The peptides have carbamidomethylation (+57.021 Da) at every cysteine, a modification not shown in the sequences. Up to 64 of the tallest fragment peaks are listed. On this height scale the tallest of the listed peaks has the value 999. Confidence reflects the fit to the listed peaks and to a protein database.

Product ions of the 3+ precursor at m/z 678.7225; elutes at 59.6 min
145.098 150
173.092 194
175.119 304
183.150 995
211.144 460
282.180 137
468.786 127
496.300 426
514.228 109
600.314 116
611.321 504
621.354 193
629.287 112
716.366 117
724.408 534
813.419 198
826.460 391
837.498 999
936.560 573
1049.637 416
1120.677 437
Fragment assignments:
ion	m/z
y1 +R	175.119
y4 +HAL	496.300
y5 +D	611.321
y6 +I	724.408
y7 +L	837.498
y8 +V	936.560
y8++	468.786
y9 +L	1049.637
y10 +A	1120.677
y15++	826.460
y17+++ +PI	621.354
b2 +AT	173.092
a2	145.098
internal-PI-CO	183.150
internal-PI	211.144
internal-PIA	282.180
Interpretation: ATPIAESMLALVLIDHALR (0.99)
Mods: none | Calculated monoisotopic mass: 2033.1343 Da | Matched intensity: 91% | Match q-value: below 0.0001

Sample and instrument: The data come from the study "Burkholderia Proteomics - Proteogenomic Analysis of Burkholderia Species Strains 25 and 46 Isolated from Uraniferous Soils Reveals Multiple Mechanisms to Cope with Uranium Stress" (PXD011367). The specimen is from Burkholderia sp. H5.7(2011). enzyme=trypsin. Run on Q Exactive.